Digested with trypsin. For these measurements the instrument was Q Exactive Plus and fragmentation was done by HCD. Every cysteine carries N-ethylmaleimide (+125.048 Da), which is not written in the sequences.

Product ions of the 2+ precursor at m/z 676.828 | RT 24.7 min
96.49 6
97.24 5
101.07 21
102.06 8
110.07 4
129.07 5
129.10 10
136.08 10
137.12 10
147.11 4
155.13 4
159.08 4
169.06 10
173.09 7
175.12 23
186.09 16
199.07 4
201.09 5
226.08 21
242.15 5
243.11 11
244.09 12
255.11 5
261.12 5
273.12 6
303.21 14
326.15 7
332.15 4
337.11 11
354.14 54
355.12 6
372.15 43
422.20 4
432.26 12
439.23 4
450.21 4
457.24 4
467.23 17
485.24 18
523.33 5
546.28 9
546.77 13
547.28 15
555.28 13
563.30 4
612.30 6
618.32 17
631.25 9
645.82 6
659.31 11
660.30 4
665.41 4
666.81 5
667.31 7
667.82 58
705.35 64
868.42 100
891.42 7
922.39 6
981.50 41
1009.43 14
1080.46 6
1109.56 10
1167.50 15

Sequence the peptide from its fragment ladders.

In neutral form, the 2+ precursor at m/z 676.828 has a mass of 1351.641 Da.

y ions read from the C-terminal end; the starting point is water plus a proton (19.018):
y1 175.12: +156.10 = R
y2 303.21: +128.09 = K
y3 432.26: +129.05 = E
y4 547.28: +115.02 = D
y5 618.32: +71.04 = A
y6 705.35: +87.03 = S
y7 868.42: +163.07 = Y
y8 981.50: +113.08 = L/I
y9 1109.56: +128.06 = Q
What is left from the last y ion to MH+: 243.09 = a gap that fits D + Q, or E + N, or G + W (order open)

b-ion series, N-terminus onward, starting at 1.007 (a proton):
b2 244.09: +243.08 = a gap that fits D + Q, or E + N, or G + W (order open)
b3 372.15: +128.06 = Q
b4 485.24: +113.09 = L/I

Result: [243.08]QLYSADEKR, incomplete where a mass is shown. L is written for L/I.

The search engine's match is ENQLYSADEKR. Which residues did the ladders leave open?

The gap of 243.08 is EN, calculated 243.086.
Calculated mass 1351.637 Da; observed 1351.641 Da.

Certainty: almost certain
Interpreted peaks: 101.07 [Q immonium]; 102.06 [a1]; 136.08 [Y immonium]; 159.08 [int SA]; 175.12 [y1]; 226.08 [b2-H2O]; 242.15 [int QL]; 243.11 [int NQ]; 244.09 [b2]; 303.21 [y2]; 354.14 [b3-H2O]; 355.12 [b3-NH3]; 372.15 [b3]; 432.26 [y3]; 457.24 [a4]; 467.23 [b4-H2O]; 485.24 [b4]; 546.28 [y9-H2O++]; 546.77 [y9-NH3++]; 547.28 [y4]; 555.28 [y9++]; 612.30 [y10++]; 618.32 [y5]; 667.82 [precursor-H2O++]; 705.35 [y6]; 868.42 [y7]; 981.50 [y8]; 1109.56 [y9]
Probably co-isolated: GQSASDDELM[Oxidation]QR, charge 2, m/z 676.79; its peaks: 186.09 [b2]; 273.12 [b3]; 450.21 [y3]; 563.30 [y4]; 922.39 [y7]; 1009.43 [y8]; 1080.46 [y9]; 1167.50 [y10]